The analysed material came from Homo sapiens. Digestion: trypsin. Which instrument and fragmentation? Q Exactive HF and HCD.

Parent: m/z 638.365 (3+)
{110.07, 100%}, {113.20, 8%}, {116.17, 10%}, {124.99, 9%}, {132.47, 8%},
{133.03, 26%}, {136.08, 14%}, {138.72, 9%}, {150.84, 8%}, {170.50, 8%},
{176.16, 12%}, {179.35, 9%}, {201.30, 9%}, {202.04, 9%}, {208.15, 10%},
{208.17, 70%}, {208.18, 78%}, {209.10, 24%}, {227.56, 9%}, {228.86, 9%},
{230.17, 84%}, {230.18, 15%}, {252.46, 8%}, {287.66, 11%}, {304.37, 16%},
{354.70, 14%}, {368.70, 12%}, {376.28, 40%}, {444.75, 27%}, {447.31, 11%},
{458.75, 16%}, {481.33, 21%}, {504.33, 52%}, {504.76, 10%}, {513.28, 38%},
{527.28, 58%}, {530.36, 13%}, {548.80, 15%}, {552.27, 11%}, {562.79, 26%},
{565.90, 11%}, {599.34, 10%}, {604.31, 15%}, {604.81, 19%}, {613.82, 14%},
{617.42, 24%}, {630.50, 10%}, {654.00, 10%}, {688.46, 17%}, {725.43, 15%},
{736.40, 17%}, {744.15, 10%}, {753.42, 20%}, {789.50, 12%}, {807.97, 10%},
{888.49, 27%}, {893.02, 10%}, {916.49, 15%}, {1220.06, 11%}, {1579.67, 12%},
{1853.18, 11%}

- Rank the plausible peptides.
  (tmt)-TREHYHATALGAK(tmt) 0.99

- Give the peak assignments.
  376.28 y1; 447.31 y2; 504.33 y3; 617.42 y4; 688.46 y5; 789.50 y6; 753.42 b4; 916.49 b5; 458.75 b5++; 527.28 b6++; 562.79 b7++; 599.34 b3-NH3; 736.40 b4-NH3; 368.70 b4-NH3++; 604.31 b8-H2O++; 725.43 a4; 888.49 a5; 110.07 H immonium; 136.08 Y immonium; 230.17 whole tag; 604.81 b8-H2O++ 13C

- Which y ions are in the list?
  y1, y2, y3, y4, y5 and y6.

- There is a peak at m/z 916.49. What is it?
  The peak at m/z 916.49 is the ion b5, which here means the first 5 residues (TREHY), charge 1+.

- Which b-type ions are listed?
  b4, b5, b6 and b7.